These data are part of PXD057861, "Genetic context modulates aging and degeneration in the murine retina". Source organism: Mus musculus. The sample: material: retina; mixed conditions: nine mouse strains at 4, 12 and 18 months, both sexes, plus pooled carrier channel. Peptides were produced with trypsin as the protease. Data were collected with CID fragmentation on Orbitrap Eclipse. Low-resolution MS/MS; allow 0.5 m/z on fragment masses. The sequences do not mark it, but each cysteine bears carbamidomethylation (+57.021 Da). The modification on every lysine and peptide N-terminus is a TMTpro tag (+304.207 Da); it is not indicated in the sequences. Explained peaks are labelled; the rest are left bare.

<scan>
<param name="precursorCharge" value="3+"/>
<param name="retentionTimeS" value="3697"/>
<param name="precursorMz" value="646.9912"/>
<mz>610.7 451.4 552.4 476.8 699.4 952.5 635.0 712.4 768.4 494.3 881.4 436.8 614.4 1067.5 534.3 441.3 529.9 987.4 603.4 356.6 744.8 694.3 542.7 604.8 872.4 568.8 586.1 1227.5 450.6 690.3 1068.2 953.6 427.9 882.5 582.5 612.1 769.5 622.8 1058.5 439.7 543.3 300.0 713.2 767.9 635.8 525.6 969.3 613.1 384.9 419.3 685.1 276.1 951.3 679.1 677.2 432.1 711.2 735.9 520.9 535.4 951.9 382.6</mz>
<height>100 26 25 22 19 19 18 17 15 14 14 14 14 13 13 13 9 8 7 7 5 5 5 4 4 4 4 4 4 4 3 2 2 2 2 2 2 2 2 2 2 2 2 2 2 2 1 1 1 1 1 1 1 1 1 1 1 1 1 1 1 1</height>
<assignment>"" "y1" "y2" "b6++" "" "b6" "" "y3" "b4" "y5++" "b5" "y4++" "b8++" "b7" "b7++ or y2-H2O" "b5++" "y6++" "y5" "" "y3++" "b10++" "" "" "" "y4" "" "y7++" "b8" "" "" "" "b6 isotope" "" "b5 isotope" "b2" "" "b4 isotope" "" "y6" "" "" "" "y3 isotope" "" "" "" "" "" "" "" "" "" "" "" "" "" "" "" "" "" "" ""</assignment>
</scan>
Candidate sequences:
#1 NYGELADCCTK (confident, 99%)
Formula: C69[13C]14H133N17[15N]4O27S2
Mass error: +2.3 ppm
Backbone bonds with an ion: 8 of 10
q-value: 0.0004
From protein: Albumin (Alb, P07724)
Neutral mass: 1937.952 Da
Peptide ends: one end was not made by the enzyme